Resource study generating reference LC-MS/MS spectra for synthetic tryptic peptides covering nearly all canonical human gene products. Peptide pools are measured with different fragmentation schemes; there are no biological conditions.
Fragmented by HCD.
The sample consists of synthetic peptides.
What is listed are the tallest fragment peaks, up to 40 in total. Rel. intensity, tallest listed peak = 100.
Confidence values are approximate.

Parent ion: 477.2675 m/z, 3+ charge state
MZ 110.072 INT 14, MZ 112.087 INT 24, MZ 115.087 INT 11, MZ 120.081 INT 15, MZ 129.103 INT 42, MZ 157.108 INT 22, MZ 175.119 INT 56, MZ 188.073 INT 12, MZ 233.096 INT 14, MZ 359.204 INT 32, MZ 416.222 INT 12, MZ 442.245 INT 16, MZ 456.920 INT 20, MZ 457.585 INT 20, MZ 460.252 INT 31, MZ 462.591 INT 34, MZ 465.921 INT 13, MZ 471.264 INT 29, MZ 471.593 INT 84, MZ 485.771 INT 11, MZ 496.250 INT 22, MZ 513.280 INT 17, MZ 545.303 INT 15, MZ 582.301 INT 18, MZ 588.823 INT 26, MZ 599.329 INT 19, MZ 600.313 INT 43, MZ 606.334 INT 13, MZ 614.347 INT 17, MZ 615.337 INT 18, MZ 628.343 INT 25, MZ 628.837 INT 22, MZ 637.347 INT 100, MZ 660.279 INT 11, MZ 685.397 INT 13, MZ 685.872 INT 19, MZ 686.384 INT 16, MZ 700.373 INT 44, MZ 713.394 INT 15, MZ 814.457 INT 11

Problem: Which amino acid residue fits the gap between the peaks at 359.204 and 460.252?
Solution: gap=101.048; residue=threonine (T); residue mass=101.048

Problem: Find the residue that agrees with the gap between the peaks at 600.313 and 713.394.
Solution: Subtraction gives 113.081, which matches the residue mass of leucine or isoleucine (L/I) (113.084).

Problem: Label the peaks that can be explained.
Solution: imm. R-NH3 112.087, y1-H2O 157.108, y1 175.119, y3 359.204, b4 442.245, y4 460.252, parent-H2O+++ 471.264, parent-NH3+++ 471.593, b9++ 485.771, b5-NH3 496.250, b5 513.280, y10++ 545.303, b6-H2O 582.301, y11++ 588.823, y5-NH3 599.329, b6 600.313, b12++ 628.343, y12-NH3++ 628.837, y12++ 637.347, a7 685.397, y6-NH3 700.373, b7 713.394

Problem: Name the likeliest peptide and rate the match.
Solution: RPSTASLTRTPSR - almost certain

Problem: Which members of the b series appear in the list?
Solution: b4, b5, b6, b7, b9 and b12.

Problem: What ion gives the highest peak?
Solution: Assignment for m/z 637.347: y12++, i.e. the last 12 residues (PSTASLTRTPSR), charge 2+.

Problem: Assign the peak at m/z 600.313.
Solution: The peak at m/z 600.313 is the ion b6, which here means the first 6 residues (RPSTAS), charge 1+.

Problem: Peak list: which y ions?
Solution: y1, y3, y4, y10, y11 and y12.